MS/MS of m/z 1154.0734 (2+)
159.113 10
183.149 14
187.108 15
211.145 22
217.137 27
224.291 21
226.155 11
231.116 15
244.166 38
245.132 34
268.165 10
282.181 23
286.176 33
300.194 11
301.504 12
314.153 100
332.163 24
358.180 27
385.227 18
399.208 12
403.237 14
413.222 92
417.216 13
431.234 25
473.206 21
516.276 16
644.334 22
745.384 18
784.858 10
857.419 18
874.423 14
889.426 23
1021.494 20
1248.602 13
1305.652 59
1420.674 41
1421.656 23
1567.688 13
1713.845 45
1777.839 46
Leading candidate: MLSVVPLM[Oxidation]N[Deamidated]GGGLFETGAGGSAPK
Match confidence: almost certain
Elemental formula: C100H163N25O33S2
Mass error: +1.6 ppm
Bonds covered: 14 of 23
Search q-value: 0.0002
Protein: Isocitrate dehydrogenase [NADP] (OGH68_02870, A0ABY6I0M4)
Protein positions: 563-586
Species: Streptomyces peucetius
Residues the ladder does not order: M1-L2, P6-L7, G11-L13, G17-A18, G19-A22, P23-K24
Fragment annotation: 159.113 internal-SV-CO; 183.149 internal-PL-CO; 187.108 internal-SV; 211.145 internal-PL; 217.137 a2; 226.155 y2-H2O; 244.166 y2; 245.132 b2; 268.165 internal-SVV-H2O; 282.181 internal-LSV-H2O; 286.176 internal-SVV; 300.194 internal-LSV; 314.153 b3-H2O; 332.163 b3; 358.180 internal-PLM[Oxidation]; 403.237 a4; 413.222 b4-H2O; 431.234 b4; 473.206 internal-PLM[Oxidation]N[Deamidated]; 516.276 y6; 644.334 y8; 745.384 y9; 874.423 y10; 889.426 y19²⁺; 1021.494 y11; 1248.602 y14; 1305.652 y15; 1420.674 y16; 1567.688 y17; 1713.845 y19-CH4SO; 1777.839 y19

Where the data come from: The specimen is from Streptomyces peucetius subsp. caesius. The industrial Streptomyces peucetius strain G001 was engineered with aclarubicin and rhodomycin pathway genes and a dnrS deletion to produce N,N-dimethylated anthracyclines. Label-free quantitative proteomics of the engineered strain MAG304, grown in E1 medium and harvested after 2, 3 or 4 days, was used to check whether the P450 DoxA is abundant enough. Proteins were proteolysed with trypsin. How were the spectra acquired? On Q Exactive HF, using HCD.